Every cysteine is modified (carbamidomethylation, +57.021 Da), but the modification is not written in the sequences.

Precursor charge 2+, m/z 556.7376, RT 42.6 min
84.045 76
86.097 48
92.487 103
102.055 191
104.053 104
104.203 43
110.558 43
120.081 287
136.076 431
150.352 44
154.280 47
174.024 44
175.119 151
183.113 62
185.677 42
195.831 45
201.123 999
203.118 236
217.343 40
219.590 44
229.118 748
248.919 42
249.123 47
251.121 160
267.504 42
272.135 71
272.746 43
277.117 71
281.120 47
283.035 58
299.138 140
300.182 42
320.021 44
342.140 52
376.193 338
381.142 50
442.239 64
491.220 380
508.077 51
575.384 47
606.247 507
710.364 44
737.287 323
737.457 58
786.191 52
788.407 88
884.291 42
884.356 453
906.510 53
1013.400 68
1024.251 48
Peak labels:
y1	175.119
y4	491.220
y5	606.247
y7	884.356
y8	1013.400
b2	229.118
b6	737.287
y2-NH3	272.135
a2	201.123
int. EF-CO	249.123
int. EF	277.117
imm E-H2O	84.045
imm E	102.055
imm M	104.053
imm F	120.081
ID: VEFMDDSNR (99%)
Modifications: none; Formula: C45H69N13O18S; Monoisotopic mass: 1111.4604 Da; Precursor mass error: +0.2 ppm; Cleavages seen: 6 of 8; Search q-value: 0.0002; Observed mass: 1111.461 Da; Order taken from the database: F3-M4, S7-N8

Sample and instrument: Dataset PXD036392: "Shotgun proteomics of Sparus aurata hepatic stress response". The sample comes from Sparus aurata. Protease for the digest: trypsin. The instrument used was Q Exactive.